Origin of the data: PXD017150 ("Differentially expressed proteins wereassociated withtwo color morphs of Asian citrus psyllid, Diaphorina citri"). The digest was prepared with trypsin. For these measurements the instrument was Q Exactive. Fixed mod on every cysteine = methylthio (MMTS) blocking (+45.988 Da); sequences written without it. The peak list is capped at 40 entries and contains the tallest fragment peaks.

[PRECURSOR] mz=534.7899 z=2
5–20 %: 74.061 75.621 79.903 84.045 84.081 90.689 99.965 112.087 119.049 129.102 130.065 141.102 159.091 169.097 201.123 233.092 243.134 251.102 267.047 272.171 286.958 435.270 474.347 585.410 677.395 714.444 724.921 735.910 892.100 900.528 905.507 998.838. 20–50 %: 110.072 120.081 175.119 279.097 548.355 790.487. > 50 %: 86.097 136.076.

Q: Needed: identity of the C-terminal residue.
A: R, arginine.

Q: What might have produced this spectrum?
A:
#1 YDLEIIFR (very high)

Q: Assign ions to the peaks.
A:
ion	m/z
imm. E-H2O	84.045
imm. L/I	86.097
imm. R-NH3	112.087
imm. F	120.081
imm. Y	136.076
y1	175.119
internal LE	243.134
a2	251.102
b2	279.097
y3	435.270
y4	548.355
y5	677.395
y6	790.487
y7	905.507